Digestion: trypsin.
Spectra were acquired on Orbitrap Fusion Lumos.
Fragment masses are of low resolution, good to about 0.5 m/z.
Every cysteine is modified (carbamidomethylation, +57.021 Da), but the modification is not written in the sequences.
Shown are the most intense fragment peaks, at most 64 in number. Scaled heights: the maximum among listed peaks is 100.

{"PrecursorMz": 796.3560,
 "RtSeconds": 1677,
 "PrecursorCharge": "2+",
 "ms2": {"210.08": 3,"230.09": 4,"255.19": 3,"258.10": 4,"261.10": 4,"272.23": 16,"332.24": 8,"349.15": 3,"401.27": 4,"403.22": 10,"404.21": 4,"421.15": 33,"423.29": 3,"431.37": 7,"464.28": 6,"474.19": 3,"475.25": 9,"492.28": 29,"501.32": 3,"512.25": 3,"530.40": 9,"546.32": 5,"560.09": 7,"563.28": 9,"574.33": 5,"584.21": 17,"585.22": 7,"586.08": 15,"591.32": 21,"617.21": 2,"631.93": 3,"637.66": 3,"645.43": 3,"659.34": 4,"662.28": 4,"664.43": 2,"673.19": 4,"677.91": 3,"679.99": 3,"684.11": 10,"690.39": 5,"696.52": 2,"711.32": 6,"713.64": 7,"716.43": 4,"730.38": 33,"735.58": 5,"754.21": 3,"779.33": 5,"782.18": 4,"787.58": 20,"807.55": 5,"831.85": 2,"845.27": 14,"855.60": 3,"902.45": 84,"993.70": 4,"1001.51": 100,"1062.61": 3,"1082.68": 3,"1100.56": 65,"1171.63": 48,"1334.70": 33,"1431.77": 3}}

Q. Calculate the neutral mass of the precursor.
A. Neutral mass = 2 × (m/z − 1.00728) = 1590.697 Da.

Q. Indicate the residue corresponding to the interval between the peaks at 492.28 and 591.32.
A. Gap 99.04: valine (V), residue mass 99.07.

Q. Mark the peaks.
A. 230.09 (a2+), 255.19 (y2-NH3+), 258.10 (b2+), 272.23 (y2+), 401.27 (y3+), 403.22 (b3-H2O+), 421.15 (b3+), 423.29 (y7++), 464.28 (a4+), 474.19 (b4-H2O+), 475.25 (b4-NH3+), 492.28 (b4+), 501.32 (y9++), 512.25 (y4-H2O+), 530.40 (y4+), 563.28 (a5+), 574.33 (b5-NH3+), 591.32 (b5+), 659.34 (y5+), 690.39 (b6+), 716.43 (y13++), 730.38 (y6+), 787.58 (p-H2O++), 845.27 (y7+), 902.45 (y8+), 1001.51 (y9+), 1062.61 (b10+), 1082.68 (y10-H2O+), 1100.56 (y10+), 1171.63 (y11+), 1334.70 (y12+), 1431.77 (y13+)

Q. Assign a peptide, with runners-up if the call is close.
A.
- CPYAVVGDAEEEPR - almost certain, 99%

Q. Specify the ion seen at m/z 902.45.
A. At m/z 902.45: y8+, corresponding to the last 8 residues (GDAEEEPR), charge 1+.

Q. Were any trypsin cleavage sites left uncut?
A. No site was missed.

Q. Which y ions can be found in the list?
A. y2, y3, y4, y5, y6, y7, y8, y9, y10, y11, y12 and y13.